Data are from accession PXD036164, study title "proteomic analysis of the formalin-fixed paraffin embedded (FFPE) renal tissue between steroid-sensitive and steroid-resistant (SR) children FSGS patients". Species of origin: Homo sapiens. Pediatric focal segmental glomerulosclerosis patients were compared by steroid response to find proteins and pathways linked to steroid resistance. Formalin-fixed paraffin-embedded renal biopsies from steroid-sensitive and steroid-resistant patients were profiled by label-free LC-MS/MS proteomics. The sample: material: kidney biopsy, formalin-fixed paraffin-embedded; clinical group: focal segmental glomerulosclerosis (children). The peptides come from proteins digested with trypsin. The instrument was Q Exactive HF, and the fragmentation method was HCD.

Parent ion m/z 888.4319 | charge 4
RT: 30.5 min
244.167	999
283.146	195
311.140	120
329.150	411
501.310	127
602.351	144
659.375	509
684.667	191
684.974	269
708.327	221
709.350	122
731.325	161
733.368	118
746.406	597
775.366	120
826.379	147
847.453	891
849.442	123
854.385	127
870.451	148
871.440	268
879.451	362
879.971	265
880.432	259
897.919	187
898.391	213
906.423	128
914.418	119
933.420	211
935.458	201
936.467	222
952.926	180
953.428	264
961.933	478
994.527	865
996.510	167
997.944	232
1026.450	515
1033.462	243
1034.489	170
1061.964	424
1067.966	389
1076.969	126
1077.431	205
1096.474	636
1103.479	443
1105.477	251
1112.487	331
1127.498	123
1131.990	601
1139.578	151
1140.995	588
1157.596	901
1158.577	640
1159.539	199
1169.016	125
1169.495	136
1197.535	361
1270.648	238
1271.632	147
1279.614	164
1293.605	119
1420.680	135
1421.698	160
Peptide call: LLNEASTTH(+57.02)HC(+57.02)VETGSQEASAIYFTSGTSGLPK
Assignment confidence: very low, 30%
Runners-up: LLNEASTTHH(+57.02)C(+57.02)VETGSQEASAIYFTSGTSGLPK, very low, 30%; anything else, low, 40%
Same sequence; the site is what is uncertain.
Neutral mass: 3549.698 Da
Fragment ions for the leading candidate: y2 at 244.167 | y11 at 1157.596 | y9 at 847.453 | y10 at 994.527 | b20-18^2+ at 1096.474 | b21-18^2+ at 1131.990 | y8 at 746.406 | b21^2+ at 1140.995 | b18^2+ at 1026.450 | y7 at 659.375 | b17^2+ at 961.933 | b19^2+ at 1061.964 | b22^2+ at 1197.535 | b17-17^2+ at 953.428 | b20^2+ at 1105.477 | y12 at 1270.648 | b19^3+ at 708.327 | int YF-28 at 283.146 | b16^2+ at 897.919 | b17-18^2+ at 952.926 | y11-18 at 1139.578 | y6 at 602.351 | b12 at 1420.680 | y5 at 501.310 | b15^2+ at 854.385 | b13^2+ at 775.366 | int YF at 311.140